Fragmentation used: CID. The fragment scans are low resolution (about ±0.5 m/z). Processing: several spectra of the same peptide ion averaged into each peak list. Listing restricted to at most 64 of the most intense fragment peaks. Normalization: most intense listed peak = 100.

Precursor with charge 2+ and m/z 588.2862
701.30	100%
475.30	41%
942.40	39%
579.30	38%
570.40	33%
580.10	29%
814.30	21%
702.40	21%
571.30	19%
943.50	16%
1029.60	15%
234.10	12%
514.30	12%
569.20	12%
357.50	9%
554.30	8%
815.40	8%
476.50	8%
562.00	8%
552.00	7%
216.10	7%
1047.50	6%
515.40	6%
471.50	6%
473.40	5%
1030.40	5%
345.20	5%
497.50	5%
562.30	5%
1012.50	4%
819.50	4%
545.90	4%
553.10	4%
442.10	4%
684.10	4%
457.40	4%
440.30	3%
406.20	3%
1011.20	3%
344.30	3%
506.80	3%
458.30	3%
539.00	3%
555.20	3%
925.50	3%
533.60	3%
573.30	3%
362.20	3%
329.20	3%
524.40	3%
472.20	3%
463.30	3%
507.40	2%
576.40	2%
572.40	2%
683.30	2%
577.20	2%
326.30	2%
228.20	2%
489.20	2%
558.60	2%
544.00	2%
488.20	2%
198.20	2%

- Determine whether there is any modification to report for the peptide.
  The answer is no.

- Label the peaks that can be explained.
  216.10 y2-H2O
228.20 b2
234.10 y2
329.20 a3
345.20 y3-NH3
357.50 b3
362.20 y3
475.30 y4
569.20 b5-NH3
573.30 y5-NH3
579.30 precursor-H2O++
683.30 b6-H2O
701.30 b6
702.40 b6 isotope
814.30 b7
815.40 b7 isotope
819.50 y7
925.50 b8-NH3
942.40 b8
943.50 b8 isotope
1012.50 b9-NH3
1029.60 b9
1030.40 b9 isotope

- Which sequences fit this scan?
  RAENDDLQSK
P(correct): 99%

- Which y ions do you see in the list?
  y2, y3, y4 and y7.

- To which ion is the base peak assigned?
  It is b6 at m/z 701.30: the first 6 residues (RAENDD), charge 1+.

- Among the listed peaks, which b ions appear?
  b2, b3, b6, b7, b8 and b9.

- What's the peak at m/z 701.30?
  The identity of the m/z 701.30 peak is b6: the first 6 residues (RAENDD), charge 1+.